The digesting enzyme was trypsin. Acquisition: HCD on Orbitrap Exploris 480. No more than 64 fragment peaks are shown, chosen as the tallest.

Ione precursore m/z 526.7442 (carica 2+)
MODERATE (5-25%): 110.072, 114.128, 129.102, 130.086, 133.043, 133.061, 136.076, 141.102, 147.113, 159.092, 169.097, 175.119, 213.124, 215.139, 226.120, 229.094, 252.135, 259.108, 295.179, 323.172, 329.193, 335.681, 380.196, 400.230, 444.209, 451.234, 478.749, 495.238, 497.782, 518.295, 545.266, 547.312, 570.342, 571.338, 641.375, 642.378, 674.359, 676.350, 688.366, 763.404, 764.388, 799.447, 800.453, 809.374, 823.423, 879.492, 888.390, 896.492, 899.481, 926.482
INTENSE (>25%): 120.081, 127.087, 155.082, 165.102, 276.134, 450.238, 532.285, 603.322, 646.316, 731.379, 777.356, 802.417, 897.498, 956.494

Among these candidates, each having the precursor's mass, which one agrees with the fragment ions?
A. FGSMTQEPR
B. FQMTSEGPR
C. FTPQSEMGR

It's B: FQMTSEGPR.

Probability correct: 99%
Ion assignments: 120.08 (imm F), 175.12 (y1), 259.11 (b2-NH3), 276.13 (b2), 329.19 (y3), 444.21 (y8-H2O 2+), 545.27 (y5), 646.32 (y6), 777.36 (y7), 888.39 (y8-NH3)
Likely co-fragmented peptide: GPPGTAGIPGAR/2 at m/z 525.79, with 155.08 (b2), 252.14 (b3), 400.23 (y4), 641.38 (y7), 799.45 (y9), 896.49 (y10)